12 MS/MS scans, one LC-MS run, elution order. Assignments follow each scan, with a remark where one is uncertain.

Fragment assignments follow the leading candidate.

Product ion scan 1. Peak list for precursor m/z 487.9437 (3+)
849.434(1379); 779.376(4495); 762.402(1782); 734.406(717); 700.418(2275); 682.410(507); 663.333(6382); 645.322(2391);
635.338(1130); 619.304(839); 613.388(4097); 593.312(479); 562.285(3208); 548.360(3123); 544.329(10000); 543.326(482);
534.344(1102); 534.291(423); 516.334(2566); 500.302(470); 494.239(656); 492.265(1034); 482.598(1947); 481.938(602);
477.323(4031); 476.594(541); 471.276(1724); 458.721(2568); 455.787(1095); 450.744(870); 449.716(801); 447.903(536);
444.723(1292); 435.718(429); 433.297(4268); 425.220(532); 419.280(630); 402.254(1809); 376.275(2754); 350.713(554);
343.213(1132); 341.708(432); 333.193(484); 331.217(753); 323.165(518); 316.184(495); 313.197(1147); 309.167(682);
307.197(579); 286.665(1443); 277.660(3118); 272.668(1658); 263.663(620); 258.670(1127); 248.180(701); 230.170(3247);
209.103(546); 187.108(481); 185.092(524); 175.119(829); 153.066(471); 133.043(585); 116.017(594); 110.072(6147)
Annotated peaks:
ion	m/z
C(cam) immonium	133.043
whole tag	230.170
y3++	258.670
y4++	307.197
b1	331.217
y5-H2O++	341.708
y5++	350.713
y1	376.275
b2	402.254
y2	433.297
p-H2O+++	481.938
y3	516.334
a3	534.291
b3	562.285
y4	613.388
a4	635.338
b4-H2O	645.322
b4	663.333
y5-H2O	682.410
y5	700.418
a5	734.406
b5	762.402
b6	849.434
Possible sequences:
- [TMT6plex]-TAC[Carbamidomethyl]TVSPT[Dehydrated]GK[TMT6plex], probability 90%
Mods: a TMT 6/10/11-plex tag on the N-terminus, carbamidomethylation on C3, dehydration on T8 and a TMT 6/10/11-plex tag on K10
Chemical formula: C57[13C]8H110N14[15N]2O19S
Explained intensity: 42%

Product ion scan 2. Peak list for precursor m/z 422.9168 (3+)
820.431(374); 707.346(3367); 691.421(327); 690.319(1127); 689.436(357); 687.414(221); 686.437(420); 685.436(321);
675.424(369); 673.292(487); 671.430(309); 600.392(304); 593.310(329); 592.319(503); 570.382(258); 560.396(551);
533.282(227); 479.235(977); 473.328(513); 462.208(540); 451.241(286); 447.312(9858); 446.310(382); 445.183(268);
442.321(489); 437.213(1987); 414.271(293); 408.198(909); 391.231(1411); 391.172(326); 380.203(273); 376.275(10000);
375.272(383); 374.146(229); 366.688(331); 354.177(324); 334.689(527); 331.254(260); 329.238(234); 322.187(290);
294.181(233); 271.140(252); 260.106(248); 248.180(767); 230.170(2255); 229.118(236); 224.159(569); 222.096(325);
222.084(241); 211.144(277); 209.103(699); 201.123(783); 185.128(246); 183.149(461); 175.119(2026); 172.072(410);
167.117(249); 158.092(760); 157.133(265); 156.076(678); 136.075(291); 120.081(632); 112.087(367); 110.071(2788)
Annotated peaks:
ion	m/z
H immonium	110.071
int AL-CO	157.133
b2	172.072
int AL	185.128
int LD-CO	201.123
int HA	209.103
y2++	224.159
int LD	229.118
whole tag	230.170
b3	271.140
int HAL	322.187
b7++	354.177
y1	376.275
a4	380.203
b4-NH3	391.172
b4	408.198
int HALD	437.213
y2	447.312
a5	451.241
b5-NH3	462.208
b5	479.235
y3	560.396
b6	592.319
y4	675.424
b7-NH3	690.319
b7	707.346
b8	820.431
Possible sequences:
- NGVHALDIAK[TMT6plex], probability 99%
Mods: a TMT 6/10/11-plex tag on K10
Chemical formula: C53[13C]4H96N15[15N]O16
Explained intensity: 71%

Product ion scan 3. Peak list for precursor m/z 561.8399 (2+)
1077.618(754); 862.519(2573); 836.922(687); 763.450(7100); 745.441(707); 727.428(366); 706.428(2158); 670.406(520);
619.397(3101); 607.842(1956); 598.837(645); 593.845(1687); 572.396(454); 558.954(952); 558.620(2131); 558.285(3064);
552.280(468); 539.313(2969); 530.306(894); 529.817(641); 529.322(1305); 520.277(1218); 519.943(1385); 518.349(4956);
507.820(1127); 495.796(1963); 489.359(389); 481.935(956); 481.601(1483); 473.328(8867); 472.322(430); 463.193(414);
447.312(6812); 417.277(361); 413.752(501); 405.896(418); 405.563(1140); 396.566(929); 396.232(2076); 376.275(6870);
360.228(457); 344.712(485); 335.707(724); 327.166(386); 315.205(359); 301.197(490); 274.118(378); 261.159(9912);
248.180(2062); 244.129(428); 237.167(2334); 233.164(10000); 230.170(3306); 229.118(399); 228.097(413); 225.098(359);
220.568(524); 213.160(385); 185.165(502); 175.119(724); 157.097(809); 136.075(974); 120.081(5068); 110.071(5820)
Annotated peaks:
ion	m/z
F immonium	120.081
int VG	157.097
int LV-CO	185.165
int LV	213.160
whole tag	230.170
a2	233.164
int VGS	244.129
b2	261.159
y4-H2O++	301.197
y5-H2O++	344.712
b3	360.228
y1	376.275
y2	447.312
y3	518.349
y4	619.397
y5	706.428
y6-H2O	745.441
y6	763.450
y7	862.519
Possible sequences:
- FLVGSTAAK[TMT6plex], probability 99%
Mods: a TMT 6/10/11-plex tag on K9
Chemical formula: C49[13C]4H88N11[15N]O14
Explained intensity: 53%

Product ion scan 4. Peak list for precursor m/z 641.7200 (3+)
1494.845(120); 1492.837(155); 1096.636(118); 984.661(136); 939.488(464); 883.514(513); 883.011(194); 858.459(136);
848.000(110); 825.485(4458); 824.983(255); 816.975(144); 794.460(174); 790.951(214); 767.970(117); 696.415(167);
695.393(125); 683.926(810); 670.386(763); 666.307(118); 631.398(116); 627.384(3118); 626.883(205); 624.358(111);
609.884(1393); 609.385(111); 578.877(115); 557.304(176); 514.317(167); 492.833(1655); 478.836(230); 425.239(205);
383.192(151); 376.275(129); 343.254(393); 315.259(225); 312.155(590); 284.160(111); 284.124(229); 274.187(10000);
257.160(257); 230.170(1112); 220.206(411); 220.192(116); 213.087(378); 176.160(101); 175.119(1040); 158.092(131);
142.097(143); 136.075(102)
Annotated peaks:
ion	m/z
y1-NH3	158.092
y1	175.119
whole tag	230.170
y2-NH3	257.160
y2	274.187
int PAD	284.124
a1	315.259
b1	343.254
int PGDI	383.192
b5++	492.833
b3	514.317
y5	557.304
b8++	627.384
y6	670.386
b9++	683.926
y11-H2O++	696.415
b11++	767.970
y13++	790.951
b12-NH3++	816.975
b12++	825.485
y9	939.488
b5	984.661
Possible sequences:
- [TMT6plex]-IGNLK[TMT6plex]PGDIPADVR, probability 99%
Mods: a TMT 6/10/11-plex tag on the N-terminus and a TMT 6/10/11-plex tag on K5
Chemical formula: C80[13C]8H149N21[15N]2O24
Explained intensity: 80%

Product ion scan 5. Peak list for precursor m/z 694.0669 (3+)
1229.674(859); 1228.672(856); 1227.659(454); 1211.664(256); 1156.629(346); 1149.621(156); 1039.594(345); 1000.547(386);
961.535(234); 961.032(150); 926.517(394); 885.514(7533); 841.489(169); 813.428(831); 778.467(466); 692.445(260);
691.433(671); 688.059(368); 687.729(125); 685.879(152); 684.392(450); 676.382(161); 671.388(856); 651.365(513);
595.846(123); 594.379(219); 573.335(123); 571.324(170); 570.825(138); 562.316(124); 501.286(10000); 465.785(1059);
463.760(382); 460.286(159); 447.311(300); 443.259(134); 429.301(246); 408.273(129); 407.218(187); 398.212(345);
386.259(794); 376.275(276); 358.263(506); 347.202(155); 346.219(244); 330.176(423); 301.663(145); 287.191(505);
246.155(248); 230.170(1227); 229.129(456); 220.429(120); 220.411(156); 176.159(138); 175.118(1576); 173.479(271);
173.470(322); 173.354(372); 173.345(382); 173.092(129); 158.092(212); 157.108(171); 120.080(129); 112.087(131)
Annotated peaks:
ion	m/z
F immonium	120.080
whole tag	230.170
y4++	346.219
y1-H2O	358.263
y1	376.275
b3++	408.273
y2-H2O	429.301
y2	447.311
b4++	465.785
y3	594.379
b7++	651.365
b8-H2O++	685.879
p-H2O+++	687.729
p-NH3+++	688.059
y4	691.433
y5	778.467
y8	1149.621
b6-NH3	1156.629
Possible sequences:
- [TMT6plex]-VK[TMT6plex]EDGWQSPFAK[TMT6plex] via the M+1 peak, probability 90%
Mods: a TMT 6/10/11-plex tag on the N-terminus, a TMT 6/10/11-plex tag on K2 and a TMT 6/10/11-plex tag on K12
Chemical formula: C88[13C]12H154N19[15N]3O25
Explained intensity: 18%

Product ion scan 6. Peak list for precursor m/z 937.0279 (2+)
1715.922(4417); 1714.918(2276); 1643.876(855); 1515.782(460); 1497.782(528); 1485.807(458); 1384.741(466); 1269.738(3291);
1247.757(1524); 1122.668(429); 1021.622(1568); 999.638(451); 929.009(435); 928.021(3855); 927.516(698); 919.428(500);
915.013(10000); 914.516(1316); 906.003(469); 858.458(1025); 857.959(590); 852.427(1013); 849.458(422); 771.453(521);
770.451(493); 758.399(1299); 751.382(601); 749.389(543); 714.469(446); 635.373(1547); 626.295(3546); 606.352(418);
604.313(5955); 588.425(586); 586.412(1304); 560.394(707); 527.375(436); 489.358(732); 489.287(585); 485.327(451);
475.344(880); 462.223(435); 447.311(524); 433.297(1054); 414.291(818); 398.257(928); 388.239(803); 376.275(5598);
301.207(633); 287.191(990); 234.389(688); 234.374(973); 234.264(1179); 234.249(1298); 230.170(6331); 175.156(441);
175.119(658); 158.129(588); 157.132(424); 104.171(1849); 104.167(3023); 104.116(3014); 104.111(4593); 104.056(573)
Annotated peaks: -
Possible sequences: unassigned

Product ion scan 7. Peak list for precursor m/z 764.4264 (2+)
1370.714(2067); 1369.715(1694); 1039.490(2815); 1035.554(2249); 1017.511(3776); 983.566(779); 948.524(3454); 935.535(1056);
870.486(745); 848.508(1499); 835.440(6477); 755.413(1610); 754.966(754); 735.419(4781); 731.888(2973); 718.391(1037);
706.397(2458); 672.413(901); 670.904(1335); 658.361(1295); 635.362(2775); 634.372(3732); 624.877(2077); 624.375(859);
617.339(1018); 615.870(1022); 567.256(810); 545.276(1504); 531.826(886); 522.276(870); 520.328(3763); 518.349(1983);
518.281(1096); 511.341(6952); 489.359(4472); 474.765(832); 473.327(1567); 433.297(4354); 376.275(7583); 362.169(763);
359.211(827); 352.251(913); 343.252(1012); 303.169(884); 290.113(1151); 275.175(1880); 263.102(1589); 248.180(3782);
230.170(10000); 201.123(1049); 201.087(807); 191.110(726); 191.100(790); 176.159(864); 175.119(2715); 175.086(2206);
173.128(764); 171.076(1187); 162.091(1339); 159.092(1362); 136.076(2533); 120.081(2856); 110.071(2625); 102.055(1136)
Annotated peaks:
ion	m/z
E immonium	102.055
F immonium	120.081
whole tag	230.170
y1	376.275
y2	489.359
b3	545.276
b4	658.361
b5	755.413
y5	870.486
y6	983.566
b7	1039.490
Possible sequences:
- [TMT6plex]-GEELPFDLK[TMT6plex] and a sodium ion in place of a proton (+21.982 Da), position not fixed by the fragments, probability 90%

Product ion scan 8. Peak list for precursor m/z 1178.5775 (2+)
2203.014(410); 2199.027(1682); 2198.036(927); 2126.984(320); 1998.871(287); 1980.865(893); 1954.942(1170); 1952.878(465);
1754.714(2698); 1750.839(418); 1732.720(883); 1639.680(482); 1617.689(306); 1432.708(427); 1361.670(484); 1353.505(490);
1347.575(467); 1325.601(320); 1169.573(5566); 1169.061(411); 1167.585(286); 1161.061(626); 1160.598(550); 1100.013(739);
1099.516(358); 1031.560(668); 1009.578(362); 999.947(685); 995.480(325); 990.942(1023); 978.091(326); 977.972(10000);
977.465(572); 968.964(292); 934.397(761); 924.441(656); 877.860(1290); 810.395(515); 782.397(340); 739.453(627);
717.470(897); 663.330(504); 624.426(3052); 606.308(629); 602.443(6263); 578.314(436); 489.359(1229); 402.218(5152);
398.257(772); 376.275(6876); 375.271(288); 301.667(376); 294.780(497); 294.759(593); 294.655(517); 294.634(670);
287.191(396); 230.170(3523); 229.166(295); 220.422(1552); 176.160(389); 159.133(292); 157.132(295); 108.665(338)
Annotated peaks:
ion	m/z
whole tag	230.170
b1	287.191
y1	376.275
b2	402.218
y2	489.359
a4	578.314
y3	602.443
b4	606.308
b5	663.330
y4	717.470
a6	782.397
b6	810.395
b7	924.441
y16-H2O++	968.964
b8-H2O	977.465
y16++	977.972
b8	995.480
y6	1009.578
y7	1160.598
p-H2O++	1169.573
b12	1347.575
y10	1361.670
y11	1432.708
b14	1639.680
y14	1750.839
b15	1754.714
a17	1952.878
y16	1954.942
b17	1980.865
Possible sequences:
- [TMT6plex]-GDGFGFNAGSGEYEDLIK[TMT6plex] with a sodium ion in place of a proton (+21.982 Da); the site is not settled, probability 90%

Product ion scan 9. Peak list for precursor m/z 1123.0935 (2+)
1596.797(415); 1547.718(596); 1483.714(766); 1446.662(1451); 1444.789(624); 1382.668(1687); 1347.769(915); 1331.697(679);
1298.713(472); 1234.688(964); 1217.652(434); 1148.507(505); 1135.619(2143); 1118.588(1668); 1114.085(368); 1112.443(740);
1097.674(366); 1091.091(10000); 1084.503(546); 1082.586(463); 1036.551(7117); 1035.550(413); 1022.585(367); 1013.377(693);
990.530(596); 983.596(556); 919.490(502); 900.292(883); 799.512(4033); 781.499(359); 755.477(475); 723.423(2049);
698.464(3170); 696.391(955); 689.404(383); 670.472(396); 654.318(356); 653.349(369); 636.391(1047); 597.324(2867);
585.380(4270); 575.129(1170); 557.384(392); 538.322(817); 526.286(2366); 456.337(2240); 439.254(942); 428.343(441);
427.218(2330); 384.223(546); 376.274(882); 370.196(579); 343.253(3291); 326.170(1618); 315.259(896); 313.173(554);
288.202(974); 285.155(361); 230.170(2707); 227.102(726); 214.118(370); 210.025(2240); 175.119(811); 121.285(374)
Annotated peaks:
ion	m/z
y1	175.119
whole tag	230.170
y2	288.202
a1	315.259
b1	343.253
a2	428.343
b2	456.337
a3	557.384
b3	585.380
a4	670.472
b4	698.464
b5-H2O	781.499
b5	799.512
b7	983.596
p-CH4SO++	1091.091
p-H2O++	1114.085
y9-NH3	1148.507
b9	1298.713
y12-CH4SO	1382.668
y12	1446.662
y13-CH4SO	1483.714
y13	1547.718
y14-CH4SO	1596.797
Possible sequences:
- [TMT6plex]-LIEITPSPW[Dioxidation]PGM[Oxidation]TQELR, probability 75%
- [TMT6plex]-LIEITPSPW[Dioxidation]P[Oxidation]GMTQELR, probability 10%

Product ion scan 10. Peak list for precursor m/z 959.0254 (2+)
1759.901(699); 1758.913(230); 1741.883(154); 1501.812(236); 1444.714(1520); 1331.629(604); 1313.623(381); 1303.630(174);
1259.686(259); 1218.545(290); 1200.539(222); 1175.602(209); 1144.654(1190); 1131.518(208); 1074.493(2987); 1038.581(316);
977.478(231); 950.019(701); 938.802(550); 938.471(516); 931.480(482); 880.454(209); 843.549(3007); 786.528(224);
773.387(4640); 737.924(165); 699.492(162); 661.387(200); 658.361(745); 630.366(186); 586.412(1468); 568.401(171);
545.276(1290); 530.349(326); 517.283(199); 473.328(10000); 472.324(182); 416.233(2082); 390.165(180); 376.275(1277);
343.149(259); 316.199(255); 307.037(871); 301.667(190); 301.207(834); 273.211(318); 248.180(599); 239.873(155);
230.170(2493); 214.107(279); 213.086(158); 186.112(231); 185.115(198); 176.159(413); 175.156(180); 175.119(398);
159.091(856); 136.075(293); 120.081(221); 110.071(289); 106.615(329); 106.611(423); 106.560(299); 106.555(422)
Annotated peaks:
ion	m/z
W immonium	159.091
whole tag	230.170
a1	273.211
b1	301.207
y1	376.275
b2	416.233
y2	473.328
a3	517.283
b3	545.276
y3-H2O	568.401
y3	586.412
a4	630.366
b4	658.361
y4	699.492
b5	773.387
y5	786.528
y6	843.549
p-H2O++	950.019
b7	1074.493
b8	1131.518
y8	1144.654
b9-H2O	1200.539
b9	1218.545
y9	1259.686
a10	1303.630
b10-H2O	1313.623
b10	1331.629
b11	1444.714
y11	1501.812
Possible sequences:
- [TMT6plex]-ADELDWN[Deamidated]GSILPK[TMT6plex], probability 99%
Mods: a TMT 6/10/11-plex tag on the N-terminus, deamidation on N7 and a TMT 6/10/11-plex tag on K13
Chemical formula: C81[13C]8H139N17[15N]2O27
Explained intensity: 78%

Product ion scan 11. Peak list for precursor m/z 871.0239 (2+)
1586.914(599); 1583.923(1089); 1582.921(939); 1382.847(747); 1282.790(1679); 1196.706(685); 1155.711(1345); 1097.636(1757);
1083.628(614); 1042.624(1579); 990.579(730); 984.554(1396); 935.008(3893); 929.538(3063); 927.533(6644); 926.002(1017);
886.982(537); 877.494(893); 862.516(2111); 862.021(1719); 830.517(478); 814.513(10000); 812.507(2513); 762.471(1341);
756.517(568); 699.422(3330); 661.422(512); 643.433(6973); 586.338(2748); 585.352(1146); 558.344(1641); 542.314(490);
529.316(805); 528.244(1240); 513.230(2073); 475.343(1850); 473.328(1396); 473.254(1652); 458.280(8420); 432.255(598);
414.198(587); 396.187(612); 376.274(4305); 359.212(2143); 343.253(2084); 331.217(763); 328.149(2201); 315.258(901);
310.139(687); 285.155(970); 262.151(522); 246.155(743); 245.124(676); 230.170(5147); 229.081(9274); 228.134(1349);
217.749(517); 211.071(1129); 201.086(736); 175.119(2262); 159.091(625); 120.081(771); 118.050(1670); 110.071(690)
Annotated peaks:
ion	m/z
y1	175.119
whole tag	230.170
y2-NH3	245.124
y2	262.151
a1	331.217
b1	359.212
y4	432.255
b2	473.254
a3	558.344
b3	586.338
b4	699.422
b5	812.507
y8	814.513
p-H2O++	862.021
p-NH3++	862.516
b6	927.533
y9	929.538
b7	984.554
y10	1042.624
b8	1083.628
y11	1155.711
b9	1196.706
Possible sequences:
- [TMT6plex]-ENILLN[Deamidated]GVLLGLSR, probability 99%
Mods: a TMT 6/10/11-plex tag on the N-terminus and deamidation on N6
Chemical formula: C75[13C]4H138N19[15N]O23
Explained intensity: 43%

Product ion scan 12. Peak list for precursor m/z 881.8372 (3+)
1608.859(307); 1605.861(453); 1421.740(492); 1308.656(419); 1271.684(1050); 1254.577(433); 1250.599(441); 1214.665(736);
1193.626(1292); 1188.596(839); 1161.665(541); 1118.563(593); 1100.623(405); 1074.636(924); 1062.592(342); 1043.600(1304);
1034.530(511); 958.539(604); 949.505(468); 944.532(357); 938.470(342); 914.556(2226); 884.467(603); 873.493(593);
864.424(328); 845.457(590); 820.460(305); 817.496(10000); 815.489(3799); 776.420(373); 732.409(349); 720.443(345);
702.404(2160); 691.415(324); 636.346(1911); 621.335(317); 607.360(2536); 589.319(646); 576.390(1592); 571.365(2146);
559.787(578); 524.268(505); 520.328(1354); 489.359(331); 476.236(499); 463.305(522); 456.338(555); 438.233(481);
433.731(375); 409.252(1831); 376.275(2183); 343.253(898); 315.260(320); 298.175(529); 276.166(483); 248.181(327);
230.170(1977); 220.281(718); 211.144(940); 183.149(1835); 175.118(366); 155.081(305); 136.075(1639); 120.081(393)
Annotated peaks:
ion	m/z
int GP	155.081
int PL-CO	183.149
int PL	211.144
whole tag	230.170
int PLS	298.175
y1	376.275
y6++	409.252
y2	463.305
b2	476.236
y3	520.328
b3	589.319
y4	607.360
b4	702.404
y5	720.443
b5	815.489
y6	817.496
b6	914.556
b7	1043.600
y9	1074.636
b8	1100.623
y10	1161.665
b9	1214.665
b10	1271.684
b14-NH3	1608.859
Possible sequences:
- [TMT6plex]-MDILIVEGNGPLSGTVPISGSK[TMT6plex] via the M+1 peak, probability 99%
Mods: a TMT 6/10/11-plex tag on the N-terminus and a TMT 6/10/11-plex tag on K22
Chemical formula: C111[13C]8H202N26[15N]2O36S
Explained intensity: 61%

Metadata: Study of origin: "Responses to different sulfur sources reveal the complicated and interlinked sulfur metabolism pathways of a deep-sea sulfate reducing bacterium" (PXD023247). The sample was taken from Oceanidesulfovibrio marinus. Conditions of this sample: run type: fraction series; strain: CS1; material: cells. Digestion: trypsin. Instrument and fragmentation method: Q Exactive Plus, HCD.